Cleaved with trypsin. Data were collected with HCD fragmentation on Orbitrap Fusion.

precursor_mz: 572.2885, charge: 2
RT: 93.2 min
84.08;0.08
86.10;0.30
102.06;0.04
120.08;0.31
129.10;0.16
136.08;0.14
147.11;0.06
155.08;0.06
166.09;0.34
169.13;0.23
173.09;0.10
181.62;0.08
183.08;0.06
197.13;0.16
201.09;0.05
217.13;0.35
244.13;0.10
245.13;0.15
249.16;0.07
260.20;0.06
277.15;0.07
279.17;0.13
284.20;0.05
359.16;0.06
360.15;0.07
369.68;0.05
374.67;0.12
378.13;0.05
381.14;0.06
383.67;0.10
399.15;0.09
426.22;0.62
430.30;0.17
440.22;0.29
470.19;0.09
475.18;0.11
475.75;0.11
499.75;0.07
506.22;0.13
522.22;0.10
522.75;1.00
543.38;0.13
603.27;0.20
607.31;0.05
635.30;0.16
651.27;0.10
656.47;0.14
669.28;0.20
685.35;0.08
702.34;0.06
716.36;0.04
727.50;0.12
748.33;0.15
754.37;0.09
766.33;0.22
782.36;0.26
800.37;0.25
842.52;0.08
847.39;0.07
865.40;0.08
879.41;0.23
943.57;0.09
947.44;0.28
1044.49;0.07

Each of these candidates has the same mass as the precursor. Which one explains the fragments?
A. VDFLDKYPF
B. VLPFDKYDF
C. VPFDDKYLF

It's C: VPFDDKYLF.

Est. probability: 99%
Fragment matches: 84.08 = imm K-NH3, 86.10 = imm L/I, 120.08 = imm F, 136.08 = imm Y, 166.09 = y1, 169.13 = a2, 197.13 = b2, 277.15 = y4-NH3++, 279.17 = y2, 359.16 = internal DDK, 360.15 = internal PFD, 378.13 = internal FDD, 475.18 = internal PFDD, 506.22 = internal FDDK, 522.22 = internal DDKY, 522.75 = y8++, 603.27 = internal PFDDK, 685.35 = y5, 702.34 = b6, 766.33 = internal PFDDKY, 782.36 = y6-H2O, 800.37 = y6, 847.39 = b7-H2O, 865.40 = b7, 947.44 = y7, 1044.49 = y8